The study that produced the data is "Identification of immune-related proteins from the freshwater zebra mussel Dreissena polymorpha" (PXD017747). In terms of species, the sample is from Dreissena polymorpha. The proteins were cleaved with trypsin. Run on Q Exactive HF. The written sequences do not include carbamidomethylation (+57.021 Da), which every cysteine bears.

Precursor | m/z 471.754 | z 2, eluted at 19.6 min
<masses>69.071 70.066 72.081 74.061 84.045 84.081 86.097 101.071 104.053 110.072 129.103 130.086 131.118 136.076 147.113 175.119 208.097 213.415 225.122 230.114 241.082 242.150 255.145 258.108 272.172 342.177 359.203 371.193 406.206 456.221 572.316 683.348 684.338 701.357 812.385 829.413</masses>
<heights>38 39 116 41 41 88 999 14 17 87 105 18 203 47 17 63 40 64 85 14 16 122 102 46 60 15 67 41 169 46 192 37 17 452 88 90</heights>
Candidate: IQEVNSPR (confident)
Measured neutral mass: 941.493 Da
Assigned peaks:
- imm(L/I), 86.097
- y6, 701.357
- y5, 572.316
- y7-H2O++, 406.206
- b2, 242.150
- imm(V), 72.081
- y2-NH3, 255.145
- y7, 829.413
- y7-NH3, 812.385
- b2-NH3, 225.122
- y3, 359.203
- y1, 175.119
- y2, 272.172
- y4-NH3, 456.221
- int QE, 258.108
- b3, 371.193
- imm(E-H2O), 84.045
- imm(P), 70.066
- y6-H2O, 683.348
- y6-NH3, 684.338
- y3-NH3, 342.177
- imm(Q), 101.071
- int QE-CO, 230.114